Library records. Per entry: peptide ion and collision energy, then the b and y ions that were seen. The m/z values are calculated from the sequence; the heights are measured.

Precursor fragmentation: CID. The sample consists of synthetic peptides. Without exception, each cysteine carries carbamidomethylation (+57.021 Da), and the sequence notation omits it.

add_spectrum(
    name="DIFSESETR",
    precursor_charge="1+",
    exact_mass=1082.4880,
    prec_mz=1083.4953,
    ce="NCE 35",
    mz_values=[376.187,405.209,463.219,492.241,592.261,621.284,679.293,708.316,808.336,855.384,909.384,968.468],
    intensity_values=[1,1,1,16,1,2,1,3,1,5,1,100],
    ann=["b3","y3","b4","y4","b5","y5","b6","y6","b7","y7","b8","y8"]
)

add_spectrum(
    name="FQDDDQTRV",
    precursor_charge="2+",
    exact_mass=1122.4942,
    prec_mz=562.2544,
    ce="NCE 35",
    mz_values=[274.187,276.134,367.177,375.235,391.161,488.720,503.294,503.715,506.188,618.321,621.215,733.348,749.274,848.374,850.321,976.433,1006.422],
    intensity_values=[5,33,1,8,9,11,30,30,6,9,6,14,2,100,2,1,1],
    ann=["y2","b2","y6^2","y3","b3","y8^2","y4","b8^2","b4","y5","b5","y6","b6","y7","b7","y8","b8"]
)

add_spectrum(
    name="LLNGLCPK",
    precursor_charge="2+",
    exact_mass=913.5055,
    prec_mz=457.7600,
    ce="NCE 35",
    mz_values=[147.113,227.175,244.166,259.144,287.655,341.218,344.676,398.240,401.218,404.196,511.324,517.280,574.302,671.354,688.345,768.407,801.429],
    intensity_values=[1,24,3,1,1,6,4,2,3,7,2,4,16,4,100,1,4],
    ann=["y1","b2","y2","y4^2","y5^2","b3","y6^2","b4","y7^2","y3","b5","y4","y5","b6","y6","b7","y7"]
)

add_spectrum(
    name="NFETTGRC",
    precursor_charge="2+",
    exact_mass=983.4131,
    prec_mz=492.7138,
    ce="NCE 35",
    mz_values=[179.048,247.113,262.119,335.150,362.158,391.161,392.171,403.693,435.692,593.257,594.266,650.278,723.309,806.379,870.377],
    intensity_values=[9,1,50,4,1,31,37,1,10,8,70,1,100,18,1],
    ann=["y1","y4^2","b2","y2","y6^2","b3","y3","b7^2","y7^2","b5","y5","b6","y6","b7","y7"]
)

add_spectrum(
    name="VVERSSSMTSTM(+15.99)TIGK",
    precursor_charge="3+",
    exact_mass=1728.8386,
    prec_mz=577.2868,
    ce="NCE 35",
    mz_values=[199.144,204.134,283.154,286.164,317.218,328.187,329.680,333.678,373.196,377.194,418.266,427.718,438.716,484.288,489.240,493.238,532.756,565.301,571.320,580.270,623.786,658.352,666.349,701.837,745.384,753.381,763.863,766.358,792.374,815.892,854.429,876.424,977.472,985.469,1064.504,1072.501],
    intensity_values=[3,3,1,1,1,1,1,1,2,4,4,4,6,2,13,5,7,100,72,1,1,6,8,2,7,16,8,17,7,1,8,6,2,1,1,1],
    ann=["b2","y2","y5^2","b5^2","y3","b3","b6^2","y6^2","b7^2","y7^2","y4","y8^2","b8^2","b4","b9^2","y9^2","b10^2","y5","b5","y11^2","y12^2","b6","y6","y13^2","b7","y7","b14^2","y14^2","b15^2","y15^2","y8","b8","b9","y9","b10","y10"]
)

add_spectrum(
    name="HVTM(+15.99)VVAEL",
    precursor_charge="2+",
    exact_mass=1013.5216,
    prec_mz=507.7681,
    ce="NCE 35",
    mz_values=[237.135,243.112,261.145,332.182,338.182,342.181,377.699,431.250,442.221,485.218,530.318,584.286,677.354,683.354,754.392,778.401,883.434],
    intensity_values=[1,10,6,11,1,7,20,5,100,4,1,8,1,31,25,1,24],
    ann=["b2","b4^2","y2","y3","b3","b6^2","b7^2","y4","b8^2","b4","y5","b5","y6","b6","b7","y7","b8"]
)

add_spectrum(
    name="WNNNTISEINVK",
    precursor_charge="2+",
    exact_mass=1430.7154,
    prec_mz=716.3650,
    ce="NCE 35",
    mz_values=[246.181,301.130,345.195,360.224,401.737,415.172,452.261,473.308,509.282,529.215,566.304,602.351,623.325,630.263,689.383,743.347,802.467,830.379,903.515,959.422,1017.557,1072.506,1131.600,1186.549,1245.643,1285.617],
    intensity_values=[3,11,1,23,3,5,1,42,1,10,15,32,5,18,100,8,49,5,32,6,14,9,46,4,7,10],
    ann=["y2","b2","y6^2","y3","y7^2","b3","y8^2","y4","y9^2","b4","y10^2","y5","y11^2","b5","y6","b6","y7","b7","y8","b8","y9","b9","y10","b10","y11","b11"]
)

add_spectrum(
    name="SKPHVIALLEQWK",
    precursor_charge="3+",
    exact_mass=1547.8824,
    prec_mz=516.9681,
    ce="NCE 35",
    mz_values=[147.113,157.097,167.100,216.134,225.627,231.129,275.161,295.650,313.187,331.703,333.192,352.192,367.221,408.734,423.763,444.253,450.246,461.251,480.305,500.795,544.827,549.314,550.329,590.293,608.856,618.859,662.398,667.385,701.896,703.377,731.432,733.436,816.461,846.520,887.499,959.604,1000.583,1088.646,1099.651],
    intensity_values=[2,1,1,12,1,1,18,1,1,62,13,11,51,14,86,16,27,19,87,20,20,26,10,74,16,3,11,100,14,79,3,18,36,14,59,2,15,1,2],
    ann=["y1","b3^2","y2^2","b2","b4^2","y3^2","b5^2","y4^2","b3","b6^2","y2","y5^2","b7^2","y6^2","b8^2","y7^2","b4","y3","b9^2","y8^2","b10^2","b5","y9^2","y4","b11^2","y10^2","b6","y11^2","b12^2","y5","y12^2","b7","y6","b8","y7","b9","y8","b10","y9"]
)

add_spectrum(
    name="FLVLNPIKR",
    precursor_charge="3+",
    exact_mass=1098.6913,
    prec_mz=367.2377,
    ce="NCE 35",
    mz_values=[175.119,257.179,261.160,303.214,314.200,360.228,370.742,416.298,420.277,463.297,473.312,476.819,513.351,587.355,627.394,684.408,740.478],
    intensity_values=[1,1,19,1,2,1,1,1,100,1,10,11,2,1,1,1,1],
    ann=["y1","y4^2","b2","y2","y5^2","b3","y6^2","y3","y7^2","b8^2","b4","y8^2","y4","b5","y5","b6","y6"]
)

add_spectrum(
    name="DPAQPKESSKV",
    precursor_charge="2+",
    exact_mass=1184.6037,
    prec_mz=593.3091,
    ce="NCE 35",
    mz_values=[213.087,246.181,275.148,284.124,319.169,333.213,339.195,412.183,420.245,427.206,487.269,509.235,534.770,549.288,637.330,677.383,766.373,774.436,853.405,902.494,940.437,973.531,1068.532,1070.584],
    intensity_values=[3,23,1,2,1,4,1,4,21,2,12,4,100,7,3,2,4,4,8,1,82,3,4,1],
    ann=["b2","y2","y5^2","b3","b6^2","y3","y6^2","b4","y4","b8^2","y9^2","b5","b10^2","y5","b6","y6","b7","y7","b8","y8","b9","y9","b10","y10"]
)